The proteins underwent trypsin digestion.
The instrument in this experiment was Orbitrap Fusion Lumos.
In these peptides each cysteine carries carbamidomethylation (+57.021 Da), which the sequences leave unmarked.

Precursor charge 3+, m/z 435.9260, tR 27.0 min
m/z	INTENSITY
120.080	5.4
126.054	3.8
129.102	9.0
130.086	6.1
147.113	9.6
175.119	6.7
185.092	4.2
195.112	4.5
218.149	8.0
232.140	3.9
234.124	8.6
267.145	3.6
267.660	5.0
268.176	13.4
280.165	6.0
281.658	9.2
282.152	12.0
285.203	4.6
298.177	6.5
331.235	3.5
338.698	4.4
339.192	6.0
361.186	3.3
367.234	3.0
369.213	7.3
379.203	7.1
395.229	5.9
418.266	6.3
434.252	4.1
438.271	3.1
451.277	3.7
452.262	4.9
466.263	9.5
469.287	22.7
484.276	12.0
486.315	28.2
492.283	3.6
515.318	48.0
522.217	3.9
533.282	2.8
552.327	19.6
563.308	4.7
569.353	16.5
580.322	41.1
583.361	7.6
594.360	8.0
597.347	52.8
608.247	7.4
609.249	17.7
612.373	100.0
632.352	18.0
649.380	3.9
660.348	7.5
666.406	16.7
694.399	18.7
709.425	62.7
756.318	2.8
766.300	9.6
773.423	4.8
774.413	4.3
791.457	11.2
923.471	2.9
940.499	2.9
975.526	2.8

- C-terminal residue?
  The residue is lysine (K).

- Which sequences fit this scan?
  * KRPSQPPPSLAK: 99%

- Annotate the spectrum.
  m/z 129.102: y1-H2O
m/z 130.086: y1-NH3
m/z 147.113: y1
m/z 185.092: internal-PS
m/z 195.112: internal-PP
m/z 218.149: y2
m/z 268.176: b2-NH3
m/z 285.203: b2
m/z 298.177: y6-NH3²⁺
m/z 331.235: y3
m/z 338.698: b6-H2O²⁺
m/z 339.192: b6-NH3²⁺
m/z 369.213: internal-PSLA
m/z 395.229: internal-PPSL
m/z 418.266: y4
m/z 451.277: b4-H2O
m/z 452.262: b4-NH3
m/z 466.263: internal-PPSLA
m/z 469.287: b4
m/z 492.283: internal-PPPSL
m/z 515.318: y5
m/z 569.353: a5
m/z 594.360: y6-H2O
m/z 597.347: b5
m/z 612.373: y6
m/z 666.406: a6
m/z 694.399: b6
m/z 709.425: y7
m/z 791.457: b7
m/z 975.526: b9